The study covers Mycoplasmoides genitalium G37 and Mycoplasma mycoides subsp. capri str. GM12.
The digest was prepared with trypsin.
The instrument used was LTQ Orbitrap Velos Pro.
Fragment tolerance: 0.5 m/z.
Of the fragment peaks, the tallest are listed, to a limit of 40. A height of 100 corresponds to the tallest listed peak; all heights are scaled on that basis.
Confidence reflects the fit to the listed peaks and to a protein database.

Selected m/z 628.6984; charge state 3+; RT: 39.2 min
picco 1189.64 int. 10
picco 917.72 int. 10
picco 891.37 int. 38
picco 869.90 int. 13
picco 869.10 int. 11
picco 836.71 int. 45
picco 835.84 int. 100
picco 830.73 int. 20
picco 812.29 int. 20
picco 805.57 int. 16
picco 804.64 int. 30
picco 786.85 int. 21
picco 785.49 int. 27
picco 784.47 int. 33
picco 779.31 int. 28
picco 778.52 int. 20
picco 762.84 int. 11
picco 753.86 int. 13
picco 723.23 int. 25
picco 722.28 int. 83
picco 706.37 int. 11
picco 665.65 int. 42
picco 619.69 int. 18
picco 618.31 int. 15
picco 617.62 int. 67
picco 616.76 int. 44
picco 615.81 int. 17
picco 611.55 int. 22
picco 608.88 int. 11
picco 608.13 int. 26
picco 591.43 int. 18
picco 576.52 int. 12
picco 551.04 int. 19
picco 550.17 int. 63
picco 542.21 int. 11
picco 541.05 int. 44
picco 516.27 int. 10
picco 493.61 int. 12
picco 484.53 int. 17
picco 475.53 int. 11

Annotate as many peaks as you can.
{"804.64": "y7", "917.72": "y8 +I", "516.27": "y9(2+) +L", "608.88": "y11(2+) +VS", "484.53": "b9(2+)", "541.05": "b10(2+) +I", "591.43": "b11(2+) +T", "706.37": "b13(2+) +QT", "812.29": "b15(2+) +LV", "869.90": "b16(2+) +D", "762.84": "b14(2+) or y14-18(2+)", "805.57": "y7 M+1"}

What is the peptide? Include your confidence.
NINKPTVSLITQTLVDK - 99%

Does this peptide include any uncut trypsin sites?
There are none.

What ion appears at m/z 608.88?
m/z: 608.88 | Ion: y11(2+) | Description: the last 11 residues (VSLITQTLVDK), charge 2+

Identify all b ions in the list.
b9, b10, b11, b13, b15 and b16.

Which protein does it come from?
Carbamate kinase (TS59_0770, A0AAE2EJA2, Mycoplasma mycoides), residues 100 to 116.